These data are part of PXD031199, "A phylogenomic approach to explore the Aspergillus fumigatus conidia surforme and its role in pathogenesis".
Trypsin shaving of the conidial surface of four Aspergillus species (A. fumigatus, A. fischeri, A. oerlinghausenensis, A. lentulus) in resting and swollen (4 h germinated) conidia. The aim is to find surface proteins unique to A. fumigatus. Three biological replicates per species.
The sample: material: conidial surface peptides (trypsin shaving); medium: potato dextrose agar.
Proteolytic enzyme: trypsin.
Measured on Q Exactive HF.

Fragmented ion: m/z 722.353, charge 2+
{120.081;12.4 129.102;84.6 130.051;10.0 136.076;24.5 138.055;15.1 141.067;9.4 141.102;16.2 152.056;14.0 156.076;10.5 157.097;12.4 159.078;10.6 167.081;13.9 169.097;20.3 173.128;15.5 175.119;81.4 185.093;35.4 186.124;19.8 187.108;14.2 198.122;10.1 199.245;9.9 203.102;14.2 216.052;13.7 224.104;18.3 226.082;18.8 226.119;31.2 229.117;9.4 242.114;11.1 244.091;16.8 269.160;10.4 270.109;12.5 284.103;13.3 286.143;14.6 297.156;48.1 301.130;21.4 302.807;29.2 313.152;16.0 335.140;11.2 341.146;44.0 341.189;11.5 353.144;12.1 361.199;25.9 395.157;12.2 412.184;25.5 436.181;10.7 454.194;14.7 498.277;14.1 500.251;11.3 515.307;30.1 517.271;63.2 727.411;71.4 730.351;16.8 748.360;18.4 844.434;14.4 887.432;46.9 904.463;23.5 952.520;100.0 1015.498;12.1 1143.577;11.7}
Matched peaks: 130.051 -> b1+, 136.076 -> immonium Y, 175.119 -> y1+, 226.082 -> b2-H2O+, 244.091 -> b2+, 297.156 -> int. PAQ, 313.152 -> a3+, 341.146 -> b3+, 395.157 -> b4-NH3+, 412.184 -> b4+, 498.277 -> y4-NH3+, 515.307 -> y4+, 730.351 -> int. PYEPSR, 887.432 -> y7-NH3+, 904.463 -> y7+, 1015.498 -> y8-NH3+
Possible peptides:
1) [Acetyl]-SNPAQPYEPSRR (99%)
Modifications: acetylation on the N-terminus
Chemical formula: C61H94N20O21
Calculated monoisotopic mass: 1442.6902 Da
Intensity explained: 33%
Cleavages seen: 7 of 11
Order not fixed by the main ion series: P6-E8, P9-R11